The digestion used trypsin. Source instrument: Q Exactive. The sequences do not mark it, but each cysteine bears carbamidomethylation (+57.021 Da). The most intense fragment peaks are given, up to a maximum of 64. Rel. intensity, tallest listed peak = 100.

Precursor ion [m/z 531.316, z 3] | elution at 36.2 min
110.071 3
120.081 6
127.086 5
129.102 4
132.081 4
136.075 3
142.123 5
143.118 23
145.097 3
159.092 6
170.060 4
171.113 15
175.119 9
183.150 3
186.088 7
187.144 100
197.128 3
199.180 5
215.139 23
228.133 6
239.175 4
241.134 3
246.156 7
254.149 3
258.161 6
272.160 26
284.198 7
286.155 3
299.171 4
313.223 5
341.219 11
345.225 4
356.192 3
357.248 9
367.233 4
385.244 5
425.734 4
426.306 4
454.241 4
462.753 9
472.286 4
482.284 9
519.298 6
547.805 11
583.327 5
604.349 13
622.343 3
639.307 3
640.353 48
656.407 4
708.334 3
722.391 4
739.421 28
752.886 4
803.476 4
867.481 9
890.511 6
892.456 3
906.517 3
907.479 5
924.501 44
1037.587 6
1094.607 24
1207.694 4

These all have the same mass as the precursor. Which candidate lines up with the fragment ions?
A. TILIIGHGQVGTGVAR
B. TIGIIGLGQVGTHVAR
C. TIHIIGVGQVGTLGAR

B; TIGIIGLGQVGTHVAR. Count the b and y ions that match: 4 for A, 19 for B and 3 for C.

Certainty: 99%
Peak labels: 175.119 = y1, 246.156 = y2, 345.225 = y3, 482.284 = y4, 583.327 = y5, 640.353 = y6, 739.421 = y7, 867.481 = y8, 924.501 = y9, 462.753 = y9(2+), 1037.587 = y10, 519.298 = y10(2+), 1094.607 = y11, 547.805 = y11(2+), 1207.694 = y12, 604.349 = y12(2+), 215.139 = b2, 272.160 = b3, 385.244 = b4, 622.343 = y6-H2O, 722.391 = y7-NH3, 425.734 = y8-NH3(2+), 907.479 = y9-NH3, 454.241 = y9-NH3(2+), 197.128 = b2-H2O, 254.149 = b3-H2O, 367.233 = b4-H2O, 187.144 = a2, 357.248 = a4, 143.118 = IG-CO internal, 171.113 = IG internal, 186.088 = GQ internal, 228.133 = QV internal, 284.198 = IGI internal, 299.171 = LGQ internal, 341.219 = GIIG internal, 356.192 = GLGQ internal, 110.071 = imm(H)